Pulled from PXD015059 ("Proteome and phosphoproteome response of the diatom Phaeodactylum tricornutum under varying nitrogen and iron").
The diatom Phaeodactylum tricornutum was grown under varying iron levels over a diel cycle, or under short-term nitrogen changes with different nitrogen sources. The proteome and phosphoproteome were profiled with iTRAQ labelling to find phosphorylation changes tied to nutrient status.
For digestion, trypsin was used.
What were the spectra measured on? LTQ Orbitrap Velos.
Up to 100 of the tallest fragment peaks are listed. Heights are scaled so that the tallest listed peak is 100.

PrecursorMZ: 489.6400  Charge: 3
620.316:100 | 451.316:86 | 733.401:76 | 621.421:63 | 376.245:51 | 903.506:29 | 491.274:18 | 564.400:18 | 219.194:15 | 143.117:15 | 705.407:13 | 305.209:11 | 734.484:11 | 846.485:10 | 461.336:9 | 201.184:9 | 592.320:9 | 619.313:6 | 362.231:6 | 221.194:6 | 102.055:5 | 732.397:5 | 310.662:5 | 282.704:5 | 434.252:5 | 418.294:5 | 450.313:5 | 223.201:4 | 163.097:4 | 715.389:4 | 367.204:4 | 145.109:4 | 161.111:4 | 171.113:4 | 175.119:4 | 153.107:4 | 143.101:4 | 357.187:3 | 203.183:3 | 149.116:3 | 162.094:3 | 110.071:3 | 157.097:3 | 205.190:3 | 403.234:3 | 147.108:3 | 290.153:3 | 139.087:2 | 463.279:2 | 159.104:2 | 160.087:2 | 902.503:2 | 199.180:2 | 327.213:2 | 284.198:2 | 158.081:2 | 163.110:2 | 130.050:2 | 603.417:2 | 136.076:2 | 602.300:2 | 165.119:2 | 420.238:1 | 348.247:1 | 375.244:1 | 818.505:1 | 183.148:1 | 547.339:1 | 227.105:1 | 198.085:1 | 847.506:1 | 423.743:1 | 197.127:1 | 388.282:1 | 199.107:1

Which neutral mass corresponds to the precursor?
1465.898 Da, found by subtracting 1.00728 from the m/z and multiplying the difference by 3.

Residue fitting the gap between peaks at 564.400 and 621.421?
Spacing 57.021 -> glycine (G), residue mass 57.021.

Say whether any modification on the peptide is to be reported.
Yes, the peptide carries an iTRAQ 8-plex tag on the N-terminus and an iTRAQ 8-plex tag on K8.

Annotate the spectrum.
102.055 -> immonium E | 143.117 -> int LG-CO | 171.113 -> int LG | 282.704 -> y2++ | 284.198 -> int LLG | 305.209 -> cleaved tag | 362.231 -> b1 | 451.316 -> y1 | 463.279 -> a2 | 491.274 -> b2 | 564.400 -> y2 | 592.320 -> a3 | 602.300 -> b3-H2O | 620.316 -> b3 | 621.421 -> y3 | 705.407 -> a4 | 715.389 -> b4-H2O | 733.401 -> b4 | 846.485 -> b5 | 903.506 -> b6

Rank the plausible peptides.
(itraq8)-GEELLGIK(itraq8)
Estimated confidence: 99%